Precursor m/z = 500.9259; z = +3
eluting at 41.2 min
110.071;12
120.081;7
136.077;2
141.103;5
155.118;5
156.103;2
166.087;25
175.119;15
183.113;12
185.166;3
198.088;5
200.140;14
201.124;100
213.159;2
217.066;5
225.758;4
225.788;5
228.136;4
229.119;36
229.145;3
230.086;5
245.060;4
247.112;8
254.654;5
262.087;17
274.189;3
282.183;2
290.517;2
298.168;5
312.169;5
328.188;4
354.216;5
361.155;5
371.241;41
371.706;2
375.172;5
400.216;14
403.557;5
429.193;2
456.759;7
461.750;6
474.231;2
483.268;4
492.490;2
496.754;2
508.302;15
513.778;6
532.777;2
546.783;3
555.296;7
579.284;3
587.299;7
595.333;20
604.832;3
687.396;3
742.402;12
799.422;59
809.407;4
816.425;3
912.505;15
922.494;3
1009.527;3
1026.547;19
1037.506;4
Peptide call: DLVM[Oxidation]NLGFSHPVR 99%
Modified residues: oxidation on M4
Calculated mass: 1499.7555 Da
Mass error: +0.3 ppm
Matched intensity: 77%
Cleavages seen: 11 of 12
Order taken from the database: D1-L2
Assigned peaks:
ion	m/z
a2	201.124
y7	799.422
y3	371.241
b2	229.119
y5	595.333
y9	1026.547
int(M[Oxidation]N)	262.087
y8	912.505
y1	175.119
y4	508.302
int(NL-CO)	200.140
y7²⁺	400.216
y6	742.402
immonium H	110.071
int(VM[Oxidation])	247.112
immonium F	120.081
y8²⁺	456.759
y10²⁺	587.299
y10-CH4SO²⁺	555.296
y9²⁺	513.778
y5²⁺	298.168
int(VM[Oxidation]N)	361.155
y3-NH3	354.216
int(M[Oxidation]NL)	375.172
y4²⁺	254.654
b3	328.188
int(NL)	228.136
int(LV-CO)	185.166
y9-NH3	1009.527
y2	274.189
int(GFSH)	429.193
int(LV)	213.159
y6²⁺	371.706

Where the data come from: Taxon: Triticum aestivum. Sample conditions: material: protoplasts; genotype: transient expression of TaSGT1-GFP; treatment: bait TaSGT1-GFP; time: 16 h after transfection; extract: immunoprecipitation eluate. Digested with trypsin. The data were collected using HCD fragmentation.